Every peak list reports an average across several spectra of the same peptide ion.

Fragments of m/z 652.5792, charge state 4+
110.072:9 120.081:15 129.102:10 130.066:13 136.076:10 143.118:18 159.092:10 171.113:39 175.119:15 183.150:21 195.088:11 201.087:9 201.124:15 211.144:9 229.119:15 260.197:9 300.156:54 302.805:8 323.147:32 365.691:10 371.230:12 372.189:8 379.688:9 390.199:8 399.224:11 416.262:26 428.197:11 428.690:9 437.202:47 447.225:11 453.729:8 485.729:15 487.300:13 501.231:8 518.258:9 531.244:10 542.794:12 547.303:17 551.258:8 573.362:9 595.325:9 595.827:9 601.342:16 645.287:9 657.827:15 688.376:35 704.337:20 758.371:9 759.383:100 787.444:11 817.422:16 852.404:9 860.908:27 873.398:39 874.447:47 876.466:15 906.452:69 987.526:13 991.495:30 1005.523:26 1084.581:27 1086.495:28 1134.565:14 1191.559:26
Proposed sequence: EVLEHEIAQ(deam)HGAWYGVVSNAGIAR (prob. 60%); alternatively EVLEHEIAQHGAWYGVVSN(deam)AGIAR (prob. 30%)
The fragments leave the site open.
Annotation (first sequence):
110.072  immonium H
136.076  immonium Y
159.092  immonium W
175.119  y1
201.124  a2
229.119  b2
416.262  y4
487.300  y5
601.342  y6
688.376  y7
787.444  y8
991.495  y19-H2O 2+

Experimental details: Sampled organism(s): Escherichia coli. Fragmentation was done with HCD.